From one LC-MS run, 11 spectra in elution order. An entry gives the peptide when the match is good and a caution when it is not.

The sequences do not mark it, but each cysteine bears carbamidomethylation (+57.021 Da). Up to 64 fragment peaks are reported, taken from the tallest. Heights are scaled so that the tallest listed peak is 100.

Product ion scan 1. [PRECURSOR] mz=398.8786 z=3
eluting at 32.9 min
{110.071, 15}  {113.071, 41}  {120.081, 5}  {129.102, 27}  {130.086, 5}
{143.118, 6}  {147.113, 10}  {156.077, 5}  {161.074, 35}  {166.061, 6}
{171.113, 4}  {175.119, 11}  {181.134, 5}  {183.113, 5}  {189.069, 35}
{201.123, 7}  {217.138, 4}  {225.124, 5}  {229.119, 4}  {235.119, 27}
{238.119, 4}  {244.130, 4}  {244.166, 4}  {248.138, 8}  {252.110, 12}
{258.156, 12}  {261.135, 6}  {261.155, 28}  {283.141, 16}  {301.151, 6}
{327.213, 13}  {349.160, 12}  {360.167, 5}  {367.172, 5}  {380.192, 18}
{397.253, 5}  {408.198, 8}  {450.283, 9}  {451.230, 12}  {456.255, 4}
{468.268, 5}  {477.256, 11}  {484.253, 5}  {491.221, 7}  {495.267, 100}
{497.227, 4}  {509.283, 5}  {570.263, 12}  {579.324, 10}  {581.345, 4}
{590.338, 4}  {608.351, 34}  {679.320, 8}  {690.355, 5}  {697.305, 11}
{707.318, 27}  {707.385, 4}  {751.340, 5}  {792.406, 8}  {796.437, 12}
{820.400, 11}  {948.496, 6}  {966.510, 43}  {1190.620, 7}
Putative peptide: unidentified

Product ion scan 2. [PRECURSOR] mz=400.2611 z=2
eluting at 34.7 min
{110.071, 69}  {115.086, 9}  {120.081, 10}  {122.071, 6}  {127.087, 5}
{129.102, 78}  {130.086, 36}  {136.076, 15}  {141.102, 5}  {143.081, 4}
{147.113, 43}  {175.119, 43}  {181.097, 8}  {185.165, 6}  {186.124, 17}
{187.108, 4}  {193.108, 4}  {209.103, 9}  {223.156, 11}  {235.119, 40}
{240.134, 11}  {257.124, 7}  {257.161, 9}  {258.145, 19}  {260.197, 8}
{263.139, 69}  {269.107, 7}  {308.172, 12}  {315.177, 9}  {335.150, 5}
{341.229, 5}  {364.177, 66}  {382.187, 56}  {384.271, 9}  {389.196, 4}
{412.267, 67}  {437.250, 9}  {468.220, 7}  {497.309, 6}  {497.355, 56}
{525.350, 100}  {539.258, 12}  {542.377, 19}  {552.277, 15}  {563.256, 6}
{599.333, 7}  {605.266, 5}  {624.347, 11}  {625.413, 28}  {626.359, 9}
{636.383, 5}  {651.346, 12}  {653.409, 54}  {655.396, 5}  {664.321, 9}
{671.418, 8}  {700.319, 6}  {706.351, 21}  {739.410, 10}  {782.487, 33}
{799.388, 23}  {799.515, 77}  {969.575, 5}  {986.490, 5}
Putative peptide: RIAALQK
Posterior probability: 50%
Fragment assignments: y1-H2O at 129.102; y1-NH3 at 130.086; y1 at 147.113; y2-H2O at 257.161; y2-NH3 at 258.145; b3 at 341.229; a4 at 384.271; b4 at 412.267; a5 at 497.355; b5 at 525.350; a6 at 625.413; b6-NH3 at 636.383; b6 at 653.409; parent at 799.515

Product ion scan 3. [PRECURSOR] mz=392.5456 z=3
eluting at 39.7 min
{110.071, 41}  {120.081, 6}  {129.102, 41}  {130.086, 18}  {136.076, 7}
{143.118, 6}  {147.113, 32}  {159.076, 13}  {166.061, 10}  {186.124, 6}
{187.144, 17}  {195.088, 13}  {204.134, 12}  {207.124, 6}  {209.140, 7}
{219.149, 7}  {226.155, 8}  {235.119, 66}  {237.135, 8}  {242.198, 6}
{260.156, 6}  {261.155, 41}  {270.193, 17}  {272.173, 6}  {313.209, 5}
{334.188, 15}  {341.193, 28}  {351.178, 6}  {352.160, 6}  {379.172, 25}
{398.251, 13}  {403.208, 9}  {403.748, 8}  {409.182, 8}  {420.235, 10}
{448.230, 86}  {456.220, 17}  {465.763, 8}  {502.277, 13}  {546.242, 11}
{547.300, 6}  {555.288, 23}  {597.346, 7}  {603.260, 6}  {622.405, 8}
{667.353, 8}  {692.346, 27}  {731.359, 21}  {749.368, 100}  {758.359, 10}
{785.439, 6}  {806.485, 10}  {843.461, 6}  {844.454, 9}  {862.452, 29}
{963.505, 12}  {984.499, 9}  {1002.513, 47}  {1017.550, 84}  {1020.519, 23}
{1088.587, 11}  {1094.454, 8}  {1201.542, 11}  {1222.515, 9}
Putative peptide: SASSGRPLCLK
Posterior probability: 90%
Mass error: +1.8 ppm; Intensity explained: 18%; Bonds covered: 4 of 10; Order not fixed by the main ion series: S4-L10
Fragment assignments: y1-H2O at 129.102; y1-NH3 at 130.086; y1 at 147.113; b2 at 159.076; y8++ at 465.763; y9 at 1017.550; y10 at 1088.587

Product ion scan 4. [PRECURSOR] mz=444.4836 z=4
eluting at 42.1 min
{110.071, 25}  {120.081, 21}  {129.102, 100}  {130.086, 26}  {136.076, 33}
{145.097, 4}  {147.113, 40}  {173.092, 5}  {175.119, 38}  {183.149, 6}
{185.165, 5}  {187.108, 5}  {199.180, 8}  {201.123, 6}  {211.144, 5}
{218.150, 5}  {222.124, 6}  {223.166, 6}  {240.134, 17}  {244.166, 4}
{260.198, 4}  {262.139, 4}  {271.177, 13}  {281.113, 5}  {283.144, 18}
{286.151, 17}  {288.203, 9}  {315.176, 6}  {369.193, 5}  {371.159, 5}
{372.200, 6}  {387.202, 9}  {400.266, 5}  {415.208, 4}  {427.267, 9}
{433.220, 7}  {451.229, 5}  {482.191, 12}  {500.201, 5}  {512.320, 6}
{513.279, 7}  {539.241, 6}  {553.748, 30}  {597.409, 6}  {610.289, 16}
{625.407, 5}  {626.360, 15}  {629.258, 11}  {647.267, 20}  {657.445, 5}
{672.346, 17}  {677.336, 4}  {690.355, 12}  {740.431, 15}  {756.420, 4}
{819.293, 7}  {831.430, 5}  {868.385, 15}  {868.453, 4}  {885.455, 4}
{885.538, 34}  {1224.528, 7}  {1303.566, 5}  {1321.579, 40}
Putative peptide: IVLKPSSSEMDRQER
Posterior probability: 80%
Fragment assignments: y1 at 175.119; a2 at 185.165; y2-H2O at 286.151; y10 at 1224.528; y11-H2O at 1303.566; y11 at 1321.579

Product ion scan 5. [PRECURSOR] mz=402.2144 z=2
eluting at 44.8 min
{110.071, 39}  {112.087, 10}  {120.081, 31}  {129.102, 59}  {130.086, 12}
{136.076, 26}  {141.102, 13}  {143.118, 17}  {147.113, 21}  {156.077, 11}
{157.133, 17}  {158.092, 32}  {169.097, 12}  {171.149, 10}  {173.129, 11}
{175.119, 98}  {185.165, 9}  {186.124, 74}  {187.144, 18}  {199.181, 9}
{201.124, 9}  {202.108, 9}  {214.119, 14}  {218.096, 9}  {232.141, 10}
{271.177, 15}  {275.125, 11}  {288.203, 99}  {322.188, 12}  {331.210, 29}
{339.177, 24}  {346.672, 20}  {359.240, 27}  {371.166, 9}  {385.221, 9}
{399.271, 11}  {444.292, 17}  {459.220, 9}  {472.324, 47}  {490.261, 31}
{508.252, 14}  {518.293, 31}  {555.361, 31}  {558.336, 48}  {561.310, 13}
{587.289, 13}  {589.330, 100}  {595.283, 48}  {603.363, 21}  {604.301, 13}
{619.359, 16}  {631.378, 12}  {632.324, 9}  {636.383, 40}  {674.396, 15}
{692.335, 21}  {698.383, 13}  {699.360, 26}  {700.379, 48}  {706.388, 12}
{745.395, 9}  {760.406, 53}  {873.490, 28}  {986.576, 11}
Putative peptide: NMNLVGR
Posterior probability: 90%
Mass error: +2.8 ppm; Intensity explained: 16%; Bonds covered: 5 of 6; Order not fixed by the main ion series: N1-M2
Fragment assignments: R-NH3 immonium at 112.087; y1-NH3 at 158.092; y1 at 175.119; a2 at 218.096; y2 at 232.141; y3 at 331.210; y4 at 444.292; y5 at 558.336

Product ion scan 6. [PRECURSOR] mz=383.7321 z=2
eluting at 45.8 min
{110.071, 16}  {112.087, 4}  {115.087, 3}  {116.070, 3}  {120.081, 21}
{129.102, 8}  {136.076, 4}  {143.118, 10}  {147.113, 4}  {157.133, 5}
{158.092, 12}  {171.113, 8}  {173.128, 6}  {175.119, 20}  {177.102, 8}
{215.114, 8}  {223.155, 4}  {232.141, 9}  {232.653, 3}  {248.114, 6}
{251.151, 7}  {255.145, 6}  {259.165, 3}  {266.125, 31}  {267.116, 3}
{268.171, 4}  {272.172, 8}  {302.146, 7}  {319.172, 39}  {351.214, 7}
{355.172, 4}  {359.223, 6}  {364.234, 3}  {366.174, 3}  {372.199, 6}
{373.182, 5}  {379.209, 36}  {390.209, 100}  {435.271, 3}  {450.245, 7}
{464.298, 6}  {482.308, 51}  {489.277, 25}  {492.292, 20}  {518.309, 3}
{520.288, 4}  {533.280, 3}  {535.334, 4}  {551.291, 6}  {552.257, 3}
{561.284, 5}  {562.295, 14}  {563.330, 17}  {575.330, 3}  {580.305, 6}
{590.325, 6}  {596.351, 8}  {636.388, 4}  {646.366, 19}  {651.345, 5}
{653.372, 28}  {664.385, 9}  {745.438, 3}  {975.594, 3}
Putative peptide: LGNPLPR
Posterior probability: 85%
Mass error: -0.1 ppm; Intensity explained: 23%; Bonds covered: 5 of 6; Order not fixed by the main ion series: P4-L5
Fragment assignments: R-NH3 immonium at 112.087; a2 at 143.118; y1-NH3 at 158.092; b2 at 171.113; y1 at 175.119; y2-NH3 at 255.145; y2 at 272.172; y4-H2O at 464.298; y4 at 482.308; y5 at 596.351; y6 at 653.372

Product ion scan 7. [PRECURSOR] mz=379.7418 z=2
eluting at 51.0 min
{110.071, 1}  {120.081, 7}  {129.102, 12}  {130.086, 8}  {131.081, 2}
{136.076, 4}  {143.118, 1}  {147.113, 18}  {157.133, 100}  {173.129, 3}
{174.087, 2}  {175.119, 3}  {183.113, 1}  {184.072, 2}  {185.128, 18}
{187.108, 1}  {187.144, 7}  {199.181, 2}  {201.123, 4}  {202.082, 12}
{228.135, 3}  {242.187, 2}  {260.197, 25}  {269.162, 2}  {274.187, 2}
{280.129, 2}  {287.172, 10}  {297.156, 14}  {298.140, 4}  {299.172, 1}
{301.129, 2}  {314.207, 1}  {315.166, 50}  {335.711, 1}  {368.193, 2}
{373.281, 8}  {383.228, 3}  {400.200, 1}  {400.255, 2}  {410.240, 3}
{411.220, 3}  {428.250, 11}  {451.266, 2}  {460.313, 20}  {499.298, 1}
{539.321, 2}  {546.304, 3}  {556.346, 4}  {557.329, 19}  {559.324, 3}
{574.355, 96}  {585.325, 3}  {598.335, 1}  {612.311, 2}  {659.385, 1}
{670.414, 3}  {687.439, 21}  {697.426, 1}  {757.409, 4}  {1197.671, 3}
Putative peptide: ALNSLIK
Posterior probability: 95%
Mass error: -1.0 ppm; Intensity explained: 84%; Bonds covered: 6 of 6; Order not fixed by the main ion series: none
Fragment assignments: y1-H2O at 129.102; y1-NH3 at 130.086; y1 at 147.113; a2 at 157.133; internal SL-CO at 173.129; internal NS-CO at 174.087; internal SL-H2O at 183.113; internal NS-H2O at 184.072; b2 at 185.128; internal SL at 201.123; internal NS at 202.082; internal LN at 228.135; y2-H2O at 242.187; y2 at 260.197; internal LNS-H2O at 297.156; b3 at 299.172; internal SLI at 314.207; internal LNS at 315.166; y6-NH3++ at 335.711; b4-H2O at 368.193; y3 at 373.281; internal LNSL at 428.250; y4 at 460.313; y5-H2O at 556.346; y5-NH3 at 557.329; y5 at 574.355; y6-NH3 at 670.414; y6 at 687.439

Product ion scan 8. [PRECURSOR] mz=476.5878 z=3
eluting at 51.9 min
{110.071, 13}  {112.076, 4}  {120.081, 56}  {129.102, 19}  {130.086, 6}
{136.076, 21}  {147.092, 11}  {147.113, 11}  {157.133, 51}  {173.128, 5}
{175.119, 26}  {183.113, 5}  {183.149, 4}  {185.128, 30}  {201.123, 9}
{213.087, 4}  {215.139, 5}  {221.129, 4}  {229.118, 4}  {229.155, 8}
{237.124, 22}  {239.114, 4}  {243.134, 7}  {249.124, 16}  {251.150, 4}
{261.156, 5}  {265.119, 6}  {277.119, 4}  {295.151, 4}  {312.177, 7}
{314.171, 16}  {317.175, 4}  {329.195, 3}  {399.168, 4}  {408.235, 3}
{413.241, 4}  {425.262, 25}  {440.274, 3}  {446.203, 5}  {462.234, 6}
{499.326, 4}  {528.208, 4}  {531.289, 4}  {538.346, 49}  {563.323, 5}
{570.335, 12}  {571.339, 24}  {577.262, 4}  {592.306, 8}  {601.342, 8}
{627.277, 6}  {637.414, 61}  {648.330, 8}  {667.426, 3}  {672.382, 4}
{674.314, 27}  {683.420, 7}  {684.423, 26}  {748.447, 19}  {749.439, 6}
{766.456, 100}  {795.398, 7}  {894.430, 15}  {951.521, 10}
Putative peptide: unknown
Several fragments fit a peptide of similar m/z: ALEVILHR/2 at m/z 475.79, with y1 at 175.119; b2 at 185.128; y2 at 312.177; b3 at 314.171; b4 at 413.241; y3 at 425.262; y4 at 538.346; y5 at 637.414; y6 at 766.456

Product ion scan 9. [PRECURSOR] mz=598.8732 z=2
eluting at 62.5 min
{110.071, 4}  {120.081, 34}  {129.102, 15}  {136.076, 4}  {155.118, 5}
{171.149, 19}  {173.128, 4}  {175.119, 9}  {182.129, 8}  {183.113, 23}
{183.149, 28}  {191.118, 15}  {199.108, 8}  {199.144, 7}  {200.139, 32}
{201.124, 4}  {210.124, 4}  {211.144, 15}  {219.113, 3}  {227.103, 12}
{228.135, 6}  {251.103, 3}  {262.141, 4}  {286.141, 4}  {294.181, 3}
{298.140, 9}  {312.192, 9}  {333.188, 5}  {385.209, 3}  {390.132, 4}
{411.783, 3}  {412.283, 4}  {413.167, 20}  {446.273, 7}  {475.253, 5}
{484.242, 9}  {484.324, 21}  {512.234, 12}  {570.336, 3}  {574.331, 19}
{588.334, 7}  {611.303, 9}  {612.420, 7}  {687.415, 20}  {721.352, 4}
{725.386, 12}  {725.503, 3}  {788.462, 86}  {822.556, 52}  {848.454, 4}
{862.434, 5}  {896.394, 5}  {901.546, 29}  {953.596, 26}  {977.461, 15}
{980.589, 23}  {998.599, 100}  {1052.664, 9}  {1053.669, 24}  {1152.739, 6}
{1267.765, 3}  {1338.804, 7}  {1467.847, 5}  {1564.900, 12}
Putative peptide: VVPLTIQLGTR
Posterior probability: 99%
Mass error: +2.5 ppm; Intensity explained: 38%; Bonds covered: 8 of 10; Order not fixed by the main ion series: G9-T10
Fragment assignments: a2 at 171.149; y1 at 175.119; b2 at 199.144; internal PLT-H2O at 294.181; internal PLT at 312.192; y3 at 333.188; y4 at 446.273; y5 at 574.331; y6 at 687.415; y7 at 788.462; y8 at 901.546; y9-H2O at 980.589; y9 at 998.599
Probably mixed in: QVPEADVVMPLKPVIR/3 at m/z 597.68, with b2 at 228.135; y4 at 484.324; y5 at 612.420; y6 at 725.503; y7 at 822.556; y8 at 953.596; y9 at 1052.664

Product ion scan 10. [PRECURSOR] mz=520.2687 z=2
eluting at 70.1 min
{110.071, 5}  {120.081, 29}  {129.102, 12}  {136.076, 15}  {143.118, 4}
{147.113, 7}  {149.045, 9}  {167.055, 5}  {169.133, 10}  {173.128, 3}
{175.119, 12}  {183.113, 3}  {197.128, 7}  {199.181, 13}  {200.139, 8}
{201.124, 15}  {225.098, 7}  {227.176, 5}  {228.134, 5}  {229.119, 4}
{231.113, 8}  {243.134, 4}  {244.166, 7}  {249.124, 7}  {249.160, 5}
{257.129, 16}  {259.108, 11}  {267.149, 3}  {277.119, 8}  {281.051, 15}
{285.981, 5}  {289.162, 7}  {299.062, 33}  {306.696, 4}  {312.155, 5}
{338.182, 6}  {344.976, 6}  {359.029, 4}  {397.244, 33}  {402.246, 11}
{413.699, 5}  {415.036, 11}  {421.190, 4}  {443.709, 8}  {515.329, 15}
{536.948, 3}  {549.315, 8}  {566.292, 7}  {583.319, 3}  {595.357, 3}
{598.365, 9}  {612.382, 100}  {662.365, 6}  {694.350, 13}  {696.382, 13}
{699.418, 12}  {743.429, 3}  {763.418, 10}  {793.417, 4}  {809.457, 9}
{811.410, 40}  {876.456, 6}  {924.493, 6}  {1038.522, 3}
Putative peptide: DICFLFPK
Posterior probability: 40%
Fragment assignments: F immonium at 120.081; y1-H2O at 129.102; y1 at 147.113; a2 at 201.124; b2 at 229.119; y2 at 244.166; y6 at 811.410; y7 at 924.493
Probably mixed in: SHLLDQVTM(+15.99)LLGGR/3 at m/z 519.28, with y1 at 175.119; b2 at 225.098; y3 at 289.162; b3 at 338.182; y4 at 402.246; y5 at 515.329; b5 at 566.292; y6 at 662.365; b6 at 694.350; b7 at 793.417

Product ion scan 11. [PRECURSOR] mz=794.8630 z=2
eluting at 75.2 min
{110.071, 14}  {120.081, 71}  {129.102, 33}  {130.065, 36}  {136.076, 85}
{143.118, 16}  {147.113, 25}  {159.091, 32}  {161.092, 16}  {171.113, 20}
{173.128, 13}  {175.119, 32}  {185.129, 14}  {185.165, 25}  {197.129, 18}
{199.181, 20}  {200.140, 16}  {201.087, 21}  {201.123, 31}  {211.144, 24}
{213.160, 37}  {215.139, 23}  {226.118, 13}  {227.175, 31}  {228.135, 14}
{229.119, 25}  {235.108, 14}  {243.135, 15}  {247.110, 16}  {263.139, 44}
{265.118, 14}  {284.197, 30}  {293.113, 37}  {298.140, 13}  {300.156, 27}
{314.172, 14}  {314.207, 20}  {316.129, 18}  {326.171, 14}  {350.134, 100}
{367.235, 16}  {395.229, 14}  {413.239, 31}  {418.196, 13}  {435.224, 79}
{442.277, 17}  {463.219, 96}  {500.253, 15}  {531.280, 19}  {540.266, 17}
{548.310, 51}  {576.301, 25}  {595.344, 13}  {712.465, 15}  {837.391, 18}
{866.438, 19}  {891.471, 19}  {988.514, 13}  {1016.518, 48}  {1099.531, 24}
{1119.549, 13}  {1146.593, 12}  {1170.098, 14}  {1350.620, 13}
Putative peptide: unknown

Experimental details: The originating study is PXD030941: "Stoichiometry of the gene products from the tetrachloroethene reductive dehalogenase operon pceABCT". Cell-free extracts and soluble and membrane fractions from cultures grown on H2 with tetrachloroethene were analysed by discovery shotgun proteomics. These runs guided peptide selection for a targeted, heavy-peptide quantification. Proteins were digested with trypsin. Note that the instrument was Orbitrap Exploris 480.